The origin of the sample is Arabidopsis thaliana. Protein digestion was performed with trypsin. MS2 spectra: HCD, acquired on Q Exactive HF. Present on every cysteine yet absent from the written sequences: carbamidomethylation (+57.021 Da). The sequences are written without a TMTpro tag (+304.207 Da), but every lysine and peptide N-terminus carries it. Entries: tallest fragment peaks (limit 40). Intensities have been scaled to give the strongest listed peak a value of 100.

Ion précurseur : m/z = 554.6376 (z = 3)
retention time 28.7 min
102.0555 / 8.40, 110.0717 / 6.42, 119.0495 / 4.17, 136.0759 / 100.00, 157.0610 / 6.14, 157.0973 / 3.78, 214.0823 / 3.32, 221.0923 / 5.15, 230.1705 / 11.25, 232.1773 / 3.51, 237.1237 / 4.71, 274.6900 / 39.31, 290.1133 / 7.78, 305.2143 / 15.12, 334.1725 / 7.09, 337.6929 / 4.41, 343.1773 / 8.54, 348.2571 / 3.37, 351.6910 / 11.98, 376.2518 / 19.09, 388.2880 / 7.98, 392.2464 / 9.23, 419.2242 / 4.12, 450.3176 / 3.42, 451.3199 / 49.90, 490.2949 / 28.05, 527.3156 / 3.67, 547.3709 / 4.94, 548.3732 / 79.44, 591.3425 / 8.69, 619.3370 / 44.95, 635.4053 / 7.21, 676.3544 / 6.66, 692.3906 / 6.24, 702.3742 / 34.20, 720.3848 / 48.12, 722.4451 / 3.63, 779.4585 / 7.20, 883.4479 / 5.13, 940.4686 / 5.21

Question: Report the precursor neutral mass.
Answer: With 1.00728 as the proton mass, (m/z − 1.00728) × 3 = 1660.891 Da.

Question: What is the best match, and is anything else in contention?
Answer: {"ANETYGSSPK": 0.99}

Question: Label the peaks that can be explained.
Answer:
m/z 102.0555: imm E
m/z 136.0759: imm Y
m/z 221.0923: internal YG
m/z 274.6900: y(2)++
m/z 305.2143: intact tag
m/z 348.2571: a(1)+
m/z 376.2518: b(1)+
m/z 451.3199: y(1)+
m/z 490.2949: b(2)+
m/z 548.3732: y(2)+
m/z 591.3425: a(3)+
m/z 619.3370: b(3)+
m/z 635.4053: y(3)+
m/z 692.3906: a(4)+
m/z 702.3742: b(4)-H2O+
m/z 720.3848: b(4)+
m/z 779.4585: y(5)+
m/z 883.4479: b(5)+
m/z 940.4686: b(6)+

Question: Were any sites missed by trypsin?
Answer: None were missed.

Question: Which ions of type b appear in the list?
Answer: b1, b2, b3, b4, b5 and b6.

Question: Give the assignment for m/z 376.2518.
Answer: The peak at m/z 376.2518 is b(1)+: the first residue (A), charge 1+.